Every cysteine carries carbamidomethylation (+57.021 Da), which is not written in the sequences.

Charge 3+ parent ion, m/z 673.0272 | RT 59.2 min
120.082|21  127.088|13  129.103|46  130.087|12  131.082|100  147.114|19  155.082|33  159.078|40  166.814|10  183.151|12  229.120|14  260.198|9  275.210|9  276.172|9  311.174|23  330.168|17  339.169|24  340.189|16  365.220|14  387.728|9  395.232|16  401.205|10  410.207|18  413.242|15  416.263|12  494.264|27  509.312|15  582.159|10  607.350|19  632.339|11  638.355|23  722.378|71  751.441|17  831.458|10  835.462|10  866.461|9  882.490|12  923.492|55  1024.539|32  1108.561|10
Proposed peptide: SAPGPLELDLTGDLESFKK [99%]
Modifications: none; Elemental formula: C90H145N21O31; Precursor error: +9.0 ppm; Intensity explained: 68%; Neutral mass: 2016.060 Da
Fragment assignments: a2 = 131.082, y8 = 923.492, y1-H2O = 129.103, b2 = 159.078, int PG = 155.082, y9 = 1024.539, int PGPLE = 494.264, y5 = 638.355, immonium F = 120.082, int PGPLEL = 607.350, y1 = 147.114, b5 = 410.207, int DLT = 330.168, y6 = 751.441, int PLE = 340.189, y4 = 509.312, int PGPL = 365.220, int LD = 229.120, int PG-CO = 127.088, y1-NH3 = 130.087, y7 = 866.461, y2 = 275.210, int FK = 276.172

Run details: Source species: Homo sapiens. Conditions of this sample: clinical group: histologically normal; time: adult; material: natural killer cells; extract: basic reversed-phase peptide fractionation; method: basic reversed-phase fractionation, LTQ Orbitrap Velos; fraction: 15. The technique used to fragment the peptides was HCD.